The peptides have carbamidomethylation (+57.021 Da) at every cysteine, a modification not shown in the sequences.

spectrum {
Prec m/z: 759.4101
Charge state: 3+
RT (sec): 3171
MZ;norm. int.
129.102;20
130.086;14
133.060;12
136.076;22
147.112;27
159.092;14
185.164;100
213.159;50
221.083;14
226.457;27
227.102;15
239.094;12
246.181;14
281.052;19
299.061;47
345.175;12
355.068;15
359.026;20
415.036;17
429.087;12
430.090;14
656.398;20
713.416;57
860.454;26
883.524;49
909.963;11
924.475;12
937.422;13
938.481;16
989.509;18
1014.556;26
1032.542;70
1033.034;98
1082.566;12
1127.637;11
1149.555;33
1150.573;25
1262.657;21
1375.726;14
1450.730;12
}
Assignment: IVSTGVSGLSPEIMGLGPIEAVK with a sodium ion in place of a proton (+21.982 Da); the site is not settled
Estimated confidence: probable, 90%
Neutral mass: 2275.208 Da
Fragment annotation:
ion	m/z
y1-H2O	129.102
y1-NH3	130.086
y1	147.112
a2	185.164
b2	213.159
y2	246.181
int VSTG	345.175
y6	656.398
y7	713.416
y17(2+)	860.454
y9	883.524
y19(2+)	938.481
y10	1014.556
y21(2+)	1032.542
y11	1127.637
b12	1149.555
b13	1262.657
y13	1375.726
b15	1450.730

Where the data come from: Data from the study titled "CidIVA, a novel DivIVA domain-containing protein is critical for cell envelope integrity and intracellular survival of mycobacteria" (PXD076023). The sample: organism: Mycobacterium smegmatis; material: cell lysate immunoprecipitate; treatment: anti-FLAG pull-down; time: 12 h growth. Peptides were generated by digestion with trypsin. Acquisition details: instrument orbitrap, fragmentation HCD.